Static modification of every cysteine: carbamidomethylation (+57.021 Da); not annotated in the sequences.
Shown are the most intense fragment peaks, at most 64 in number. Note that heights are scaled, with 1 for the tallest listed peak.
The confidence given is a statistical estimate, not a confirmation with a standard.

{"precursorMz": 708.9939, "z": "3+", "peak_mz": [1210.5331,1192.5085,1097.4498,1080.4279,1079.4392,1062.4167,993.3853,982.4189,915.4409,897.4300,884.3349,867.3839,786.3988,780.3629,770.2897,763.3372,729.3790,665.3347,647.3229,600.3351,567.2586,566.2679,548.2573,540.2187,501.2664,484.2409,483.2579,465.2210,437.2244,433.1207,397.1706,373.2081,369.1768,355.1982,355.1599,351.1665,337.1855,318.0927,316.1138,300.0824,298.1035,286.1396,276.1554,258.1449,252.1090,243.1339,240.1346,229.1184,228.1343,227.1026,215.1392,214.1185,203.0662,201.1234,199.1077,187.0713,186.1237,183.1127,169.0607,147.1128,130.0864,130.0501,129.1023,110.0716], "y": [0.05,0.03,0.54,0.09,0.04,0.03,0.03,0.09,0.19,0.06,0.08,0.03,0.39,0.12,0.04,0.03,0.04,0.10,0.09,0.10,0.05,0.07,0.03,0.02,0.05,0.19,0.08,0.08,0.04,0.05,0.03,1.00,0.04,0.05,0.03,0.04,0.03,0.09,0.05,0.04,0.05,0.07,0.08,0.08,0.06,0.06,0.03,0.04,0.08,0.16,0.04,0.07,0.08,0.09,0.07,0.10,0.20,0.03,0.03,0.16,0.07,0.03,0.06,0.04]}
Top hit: NVNHTVDSDDLEGEVQPEK (confidence 99%)
PTMs: none | Formula: C87H137N25O37 | Error: -0.4 ppm | Bond coverage: 15 of 18 | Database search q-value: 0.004 | Neutral mass: 2123.960 Da | Residues the ladder does not order: N1-V2, N3-H4, S8-D9
What each peak is:
147.1128 y1+
276.1554 y2+
373.2081 y3+
501.2664 y4+
600.3351 y5+
729.3790 y6+
786.3988 y7+
915.4409 y8+
214.1185 b2+
465.2210 b4+
566.2679 b5+
665.3347 b6+
780.3629 b7+
982.4189 b9+
1097.4498 b10+
1210.5331 b11+
129.1023 y1-H2O+
130.0864 y1-NH3+
258.1449 y2-H2O+
355.1982 y3-H2O+
483.2579 y4-H2O+
484.2409 y4-NH3+
897.4300 y8-H2O+
548.2573 b5-H2O+
647.3229 b6-H2O+
1079.4392 b10-H2O+
1080.4279 b10-NH3+
540.2187 b10-H2O++
186.1237 a2+
437.2244 a4+
169.0607 internal-EG-H2O
183.1127 internal-TV-H2O
187.0713 internal-EG
199.1077 internal-PE-CO
201.1234 internal-TV
203.0662 internal-DS
215.1392 internal-LE-CO
227.1026 internal-PE
228.1343 internal-VQ
229.1184 internal-DL
243.1339 internal-LE
252.1090 internal-NH
286.1396 internal-GEV
298.1035 internal-EGE-H2O
300.0824 internal-DSD-H2O
316.1138 internal-EGE
318.0927 internal-DSD
355.1599 internal-QPE
433.1207 internal-DSDD
110.0716 imm(H)

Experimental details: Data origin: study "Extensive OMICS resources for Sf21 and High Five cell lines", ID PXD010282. The study covers Spodoptera frugiperda and Trichoplusia ni. Conditions of this sample: strain: Sf21; material: cells; extract: tryptic peptides, high pH reversed-phase prefractionated; method: MaxQuant Andromeda peak list, HCD FTMS. Peptides were generated by digestion with trypsin. Fragment m/z values are singly charged equivalents where a charge could be assigned, and as recorded otherwise.